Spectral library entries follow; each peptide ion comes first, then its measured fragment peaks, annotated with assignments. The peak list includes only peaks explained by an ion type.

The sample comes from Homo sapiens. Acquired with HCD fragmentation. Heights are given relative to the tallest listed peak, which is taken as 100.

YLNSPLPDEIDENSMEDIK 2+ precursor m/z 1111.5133
129.1023 <3%> = y1-H2O
130.0865 <3%> = y1-NH3
136.0758 <26%> = imm(Y)
147.1128 <3%> = y1
174.0869 <3%> = internal-NS-CO
183.1490 <14%> = internal-PL-CO
185.0919 <3%> = internal-SP
202.0816 <14%> = internal-NS
211.1432 <7%> = internal-PL
249.1599 <29%> = a2
260.1963 <16%> = y2
277.1550 <27%> = b2
298.1752 <4%> = internal-SPL
299.1341 <5%> = internal-NSP
342.1285 <6%> = internal-PDE
375.2223 <5%> = y3
391.1978 <26%> = b3
450.2357 <6%> = a4
460.2188 <5%> = b4-H2O
478.2291 <18%> = b4
504.2697 <4%> = y4
557.2736 <6%> = b5-H2O
558.2574 <7%> = b5-NH3
575.2816 <14%> = b5
660.3672 <4%> = a6
670.3538 <10%> = b6-H2O
671.3402 <22%> = b6-NH3
688.3661 <13%> = b6
767.8314 <34%> = y13²⁺
1080.4498 <29%> = y9
1534.6584 <100%> = y13
1744.7948 <28%> = y15
1831.8109 <5%> = y16
Confidence: 99%